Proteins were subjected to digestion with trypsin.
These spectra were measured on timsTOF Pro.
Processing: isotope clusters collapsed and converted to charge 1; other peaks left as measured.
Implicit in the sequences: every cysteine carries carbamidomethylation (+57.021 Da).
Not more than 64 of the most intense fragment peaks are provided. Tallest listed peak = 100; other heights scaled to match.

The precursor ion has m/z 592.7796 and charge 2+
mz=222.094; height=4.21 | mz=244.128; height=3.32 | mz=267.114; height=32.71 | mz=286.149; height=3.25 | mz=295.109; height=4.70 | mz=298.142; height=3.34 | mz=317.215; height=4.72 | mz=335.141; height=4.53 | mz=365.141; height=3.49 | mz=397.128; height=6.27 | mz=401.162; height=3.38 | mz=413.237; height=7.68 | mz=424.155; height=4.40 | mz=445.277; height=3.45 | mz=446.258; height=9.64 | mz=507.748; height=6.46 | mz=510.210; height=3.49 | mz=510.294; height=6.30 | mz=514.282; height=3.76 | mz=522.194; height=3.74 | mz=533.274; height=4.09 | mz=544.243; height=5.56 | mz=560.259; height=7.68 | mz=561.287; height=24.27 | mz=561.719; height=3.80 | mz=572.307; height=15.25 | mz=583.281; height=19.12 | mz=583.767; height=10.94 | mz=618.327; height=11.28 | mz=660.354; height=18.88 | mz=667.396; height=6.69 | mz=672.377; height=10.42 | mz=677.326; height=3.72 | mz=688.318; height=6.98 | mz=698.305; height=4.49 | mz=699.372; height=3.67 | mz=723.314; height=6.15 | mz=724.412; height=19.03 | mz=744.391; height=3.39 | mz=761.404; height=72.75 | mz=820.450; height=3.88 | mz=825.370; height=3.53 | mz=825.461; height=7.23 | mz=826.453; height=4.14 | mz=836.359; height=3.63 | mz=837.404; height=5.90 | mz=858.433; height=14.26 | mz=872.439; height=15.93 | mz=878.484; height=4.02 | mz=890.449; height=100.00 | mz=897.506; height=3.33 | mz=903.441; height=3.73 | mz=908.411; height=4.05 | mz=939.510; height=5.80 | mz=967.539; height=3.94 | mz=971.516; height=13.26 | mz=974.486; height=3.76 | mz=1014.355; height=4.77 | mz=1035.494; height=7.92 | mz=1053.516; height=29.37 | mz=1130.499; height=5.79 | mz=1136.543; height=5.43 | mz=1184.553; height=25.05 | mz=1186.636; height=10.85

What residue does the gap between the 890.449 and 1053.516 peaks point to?
It works out to 163.067, which fits tyrosine (Y) (residue mass 163.063).

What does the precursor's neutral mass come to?
It is 1183.545 Da, since (m/z − 1.00728) × 2 gives that value.

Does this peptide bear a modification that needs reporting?
No, none.

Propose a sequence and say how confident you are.
MYETVDEGLK, 0.99

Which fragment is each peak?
{"317.215": "y3", "446.258": "y4", "561.287": "y5", "660.354": "y6", "761.404": "y7", "890.449": "y8", "1053.516": "y9", "295.109": "b2", "424.155": "b3", "744.391": "y7-17", "872.439": "y8-18", "1035.494": "y9-18", "267.114": "a2", "583.767": "parent-18^2+", "1184.553": "parent"}